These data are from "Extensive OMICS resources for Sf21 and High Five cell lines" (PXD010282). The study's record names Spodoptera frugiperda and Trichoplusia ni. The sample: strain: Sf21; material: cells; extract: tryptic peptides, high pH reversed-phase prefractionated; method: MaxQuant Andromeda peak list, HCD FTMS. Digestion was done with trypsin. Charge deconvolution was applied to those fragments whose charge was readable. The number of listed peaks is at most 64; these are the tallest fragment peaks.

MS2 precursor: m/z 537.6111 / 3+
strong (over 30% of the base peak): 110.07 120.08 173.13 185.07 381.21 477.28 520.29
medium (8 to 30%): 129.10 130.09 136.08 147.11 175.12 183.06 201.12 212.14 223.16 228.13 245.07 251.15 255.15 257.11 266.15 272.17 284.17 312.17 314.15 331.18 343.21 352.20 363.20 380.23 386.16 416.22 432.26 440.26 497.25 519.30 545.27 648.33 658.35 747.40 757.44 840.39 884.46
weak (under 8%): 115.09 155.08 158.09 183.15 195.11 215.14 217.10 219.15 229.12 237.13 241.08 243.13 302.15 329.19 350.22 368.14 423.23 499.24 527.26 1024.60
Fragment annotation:
110.07,imm H
545.27,y5
416.22,y4
175.12,y1
840.39,b7
658.35,y6
251.15,b2
497.25,b4
312.17,y3-NH3
223.16,a2
329.19,y3
350.22,b3
527.26,y5-H2O
158.09,y1-NH3
Call: HIVM[+15.9949]IDDLLESPGR 98%
Chemical formula: C69H115N19O23S | Mass error: -1.2 ppm | Backbone bonds with an ion: 9 of 13 | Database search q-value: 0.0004 | Residues the ladder does not order: H1-I2, I5-D7, P12-G13